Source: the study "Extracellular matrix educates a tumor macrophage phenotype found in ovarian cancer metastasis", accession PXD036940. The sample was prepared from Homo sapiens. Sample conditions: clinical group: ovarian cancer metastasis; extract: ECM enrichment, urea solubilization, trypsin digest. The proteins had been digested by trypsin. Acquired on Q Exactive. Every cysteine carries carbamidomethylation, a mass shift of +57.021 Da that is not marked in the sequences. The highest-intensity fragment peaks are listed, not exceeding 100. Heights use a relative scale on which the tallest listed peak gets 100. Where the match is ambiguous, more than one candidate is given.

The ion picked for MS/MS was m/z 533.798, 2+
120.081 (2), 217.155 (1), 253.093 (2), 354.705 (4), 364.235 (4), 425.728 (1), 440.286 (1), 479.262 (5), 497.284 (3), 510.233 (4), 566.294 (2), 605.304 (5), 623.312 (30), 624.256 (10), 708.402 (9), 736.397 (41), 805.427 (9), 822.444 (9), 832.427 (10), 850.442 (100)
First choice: LLHDSGLNVV, probability 0.99
Elemental formula: C47H79N13O15 | Observed mass: 1065.581 Da | Specificity: one end was not made by the enzyme | Residues the ladder does not order: L1-H3
Assignments:
y(2)	217.16
b(3)	364.24
b(4)	479.26
b(5)	566.29
b(6)	623.31
b(7)	736.40
b(8)	850.44
b(8)^2	425.73
b(6)-H2O	605.30
b(8)-H2O	832.43
a(7)	708.40
a(8)	822.44
internal HD	253.09